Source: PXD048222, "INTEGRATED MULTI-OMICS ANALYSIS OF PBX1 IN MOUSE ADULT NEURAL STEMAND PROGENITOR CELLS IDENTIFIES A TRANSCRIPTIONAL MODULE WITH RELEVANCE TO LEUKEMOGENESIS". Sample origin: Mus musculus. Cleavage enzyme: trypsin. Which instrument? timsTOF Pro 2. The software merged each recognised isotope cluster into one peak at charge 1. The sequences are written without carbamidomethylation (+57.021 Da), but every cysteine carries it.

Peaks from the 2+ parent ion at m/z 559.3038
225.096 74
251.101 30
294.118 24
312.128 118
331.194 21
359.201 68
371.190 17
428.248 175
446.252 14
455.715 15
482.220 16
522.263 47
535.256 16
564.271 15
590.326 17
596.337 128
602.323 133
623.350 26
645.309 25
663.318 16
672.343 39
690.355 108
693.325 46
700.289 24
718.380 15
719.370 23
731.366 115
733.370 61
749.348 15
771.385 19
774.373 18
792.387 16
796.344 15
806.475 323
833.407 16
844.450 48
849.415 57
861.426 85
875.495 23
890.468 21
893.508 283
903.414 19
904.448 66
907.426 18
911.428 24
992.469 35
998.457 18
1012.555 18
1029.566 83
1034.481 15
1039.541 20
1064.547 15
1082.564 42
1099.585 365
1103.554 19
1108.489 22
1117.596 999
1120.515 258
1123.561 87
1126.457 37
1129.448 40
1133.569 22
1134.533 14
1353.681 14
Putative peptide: SHSPLPAPPSK (confidence 0.99)
Molecular formula: C50H80N14O15
Monoisotopic mass: 1116.5928 Da
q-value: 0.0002
Protein: Serine/arginine-rich splicing factor 6 (Srsf6, Q3TWW8)
Order not shown by the fragments: S1-H2, P4-L5, P6-A7, P9-K11
Assignments:
225.096 74 b2
251.101 30 ?
294.118 24 b3-H2O
312.128 118 b3
331.194 21 y3
359.201 68 ?
371.190 17 ?
428.248 175 y4
446.252 14 ?
455.715 15 ?
482.220 16 ?
522.263 47 b5
535.256 16 ?
564.271 15 ?
590.326 17 ?
596.337 128 y6
602.323 133 ?
623.350 26 ?
645.309 25 ?
663.318 16 ?
672.343 39 b7-H2O
690.355 108 b7
693.325 46 ?
700.289 24 ?
718.380 15 ?
719.370 23 ?
731.366 115 ?
733.370 61 ?
749.348 15 ?
771.385 19 ?
774.373 18 ?
792.387 16 ?
796.344 15 ?
806.475 323 y8
833.407 16 ?
844.450 48 ?
849.415 57 ?
861.426 85 ?
875.495 23 y9-H2O
890.468 21 ?
893.508 283 y9
903.414 19 ?
904.448 66 ?
907.426 18 ?
911.428 24 ?
992.469 35 ?
998.457 18 ?
1012.555 18 y10-H2O
1029.566 83 ?
1034.481 15 ?
1039.541 20 ?
1064.547 15 ?
1082.564 42 ?
1099.585 365 ?
1103.554 19 ?
1108.489 22 ?
1117.596 999 precursor
1120.515 258 ?
1123.561 87 ?
1126.457 37 ?
1129.448 40 ?
1133.569 22 ?
1134.533 14 ?
1353.681 14 ?